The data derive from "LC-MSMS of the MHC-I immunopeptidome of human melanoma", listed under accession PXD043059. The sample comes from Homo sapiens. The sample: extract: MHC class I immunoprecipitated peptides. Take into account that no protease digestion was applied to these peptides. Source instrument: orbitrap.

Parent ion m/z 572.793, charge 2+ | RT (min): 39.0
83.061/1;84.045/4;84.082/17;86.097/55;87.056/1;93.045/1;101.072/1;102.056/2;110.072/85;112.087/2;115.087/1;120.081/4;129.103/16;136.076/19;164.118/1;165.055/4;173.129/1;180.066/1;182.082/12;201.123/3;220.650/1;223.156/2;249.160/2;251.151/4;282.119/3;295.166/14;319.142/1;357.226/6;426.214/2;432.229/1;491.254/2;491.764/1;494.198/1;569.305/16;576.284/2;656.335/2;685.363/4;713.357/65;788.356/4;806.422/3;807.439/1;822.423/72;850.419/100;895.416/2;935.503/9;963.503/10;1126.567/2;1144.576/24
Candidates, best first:
1) VTRPDSGHLY | 0.99
Modified residues: none
Calculated mass: 1143.5673 Da
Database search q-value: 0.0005
Source protein: Ribosomal protein S6 kinase alpha-1 (RPS6KA1, Q15418)
Location: 82-91
Precursor neutral mass: 1143.571 Da
Marked peaks: 182.082 [y1] | 295.166 [y2] | 432.229 [y3] | 576.284 [y5] | 788.356 [y7] | 201.123 [b2] | 357.226 [b3] | 569.305 [b5] | 656.335 [b6] | 713.357 [b7] | 850.419 [b8] | 963.503 [b9] | 173.129 [a2] | 685.363 [a7] | 822.423 [a8] | 935.503 [a9] | 1144.576 [precursor] | 223.156 [int. HL-CO] | 251.151 [int. HL] | 282.119 [int. SGH] | 494.198 [int. PDSGH] | 86.097 [immonium L/I] | 110.072 [immonium H] | 112.087 [immonium R-NH3] | 136.076 [immonium Y]